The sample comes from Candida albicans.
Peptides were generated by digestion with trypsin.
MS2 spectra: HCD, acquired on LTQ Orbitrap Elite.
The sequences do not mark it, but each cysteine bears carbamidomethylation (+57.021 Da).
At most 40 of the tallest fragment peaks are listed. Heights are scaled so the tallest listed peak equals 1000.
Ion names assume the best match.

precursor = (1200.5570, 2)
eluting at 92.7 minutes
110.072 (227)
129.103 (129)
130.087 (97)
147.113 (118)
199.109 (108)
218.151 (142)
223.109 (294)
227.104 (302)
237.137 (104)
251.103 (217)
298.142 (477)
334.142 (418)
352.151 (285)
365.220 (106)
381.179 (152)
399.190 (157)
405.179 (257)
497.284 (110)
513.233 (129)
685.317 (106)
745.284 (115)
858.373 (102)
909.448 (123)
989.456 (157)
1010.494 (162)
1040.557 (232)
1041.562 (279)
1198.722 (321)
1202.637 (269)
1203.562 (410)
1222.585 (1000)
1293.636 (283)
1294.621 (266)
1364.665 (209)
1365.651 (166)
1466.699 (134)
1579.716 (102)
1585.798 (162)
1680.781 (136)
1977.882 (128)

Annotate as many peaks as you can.
129.103 = y1-H2O, 130.087 = y1-NH3, 147.113 = y1, 199.109 = int PE-CO, 218.151 = y2, 223.109 = a2, 227.104 = int PE, 251.103 = b2, 298.142 = int APE, 334.142 = b3-H2O, 352.151 = b3, 365.220 = y3, 399.190 = int TAPE, 405.179 = b4-H2O, 513.233 = int PEATN, 909.448 = y8, 989.456 = y19++, 1010.494 = y9, 1222.585 = y11, 1293.636 = y12, 1364.665 = y13, 1579.716 = y15, 1680.781 = y16

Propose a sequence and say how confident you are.
SYTAPEATNTAAPDTGNMELFAK (secure)

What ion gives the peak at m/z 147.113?
m/z 147.113 corresponds to y1, i.e. the last residue (K), charge 1+.

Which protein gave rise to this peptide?
Acyl-CoA dehydrogenase (CAALFM_CR08920WA, A0A1D8PTU4), residues 102 to 124.